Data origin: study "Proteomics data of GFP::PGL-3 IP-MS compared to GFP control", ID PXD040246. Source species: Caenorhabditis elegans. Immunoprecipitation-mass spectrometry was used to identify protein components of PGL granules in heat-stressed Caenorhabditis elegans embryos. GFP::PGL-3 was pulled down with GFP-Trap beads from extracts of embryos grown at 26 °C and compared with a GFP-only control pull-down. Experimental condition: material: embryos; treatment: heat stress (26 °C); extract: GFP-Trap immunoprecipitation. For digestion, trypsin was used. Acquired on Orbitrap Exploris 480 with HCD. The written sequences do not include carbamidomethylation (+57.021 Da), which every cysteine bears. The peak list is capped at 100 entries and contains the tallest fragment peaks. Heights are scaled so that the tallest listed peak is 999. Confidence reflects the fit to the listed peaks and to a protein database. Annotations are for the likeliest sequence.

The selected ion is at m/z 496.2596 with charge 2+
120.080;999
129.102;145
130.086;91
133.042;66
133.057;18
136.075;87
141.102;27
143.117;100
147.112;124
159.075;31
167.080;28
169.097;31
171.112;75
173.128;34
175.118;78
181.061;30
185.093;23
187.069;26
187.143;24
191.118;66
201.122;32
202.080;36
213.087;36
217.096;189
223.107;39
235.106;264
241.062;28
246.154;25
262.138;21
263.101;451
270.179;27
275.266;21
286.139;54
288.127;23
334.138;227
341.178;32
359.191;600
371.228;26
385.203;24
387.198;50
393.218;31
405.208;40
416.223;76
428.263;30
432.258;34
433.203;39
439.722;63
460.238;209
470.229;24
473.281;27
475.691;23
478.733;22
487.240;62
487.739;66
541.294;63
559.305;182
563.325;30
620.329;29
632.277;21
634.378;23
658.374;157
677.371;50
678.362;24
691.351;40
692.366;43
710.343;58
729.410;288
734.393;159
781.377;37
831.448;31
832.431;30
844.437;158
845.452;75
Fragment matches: y1 (147.112), y2 (262.138), y3 (359.191), y4 (460.238), y5 (559.305), y6 (658.374), y7 (729.410), y8 (844.437), b2 (263.101), b3 (334.138), b4 (433.203), y1-H2O (129.102), y1-NH3 (130.086), y3-H2O (341.178), y5-H2O (541.294), a2 (235.106), a4 (405.208), p-NH3++ (487.739), int AV-CO (143.117), int DA-CO (159.075), int AV (171.112), int VT-CO (173.128), int PD-CO (185.093), int DA (187.069), int VT (201.122), int PD (213.087), int AVV (270.179), int DAV (286.139), int AVVT (371.228), int DAVV (385.203), F immonium (120.080)
Top candidate: FDAVVTPDK
Posterior probability: 0.99
Not ruled out: none found
Mods: none; Formula: C45H70N10O15; Share of listed intensity explained: 71%; Bond coverage: 8 of 8; Source protein: Calcium-transporting ATPase (sca-1, G5EEK8); Location: 1046-1054; Precursor neutral mass: 990.505 Da; Order not fixed by the main ion series: none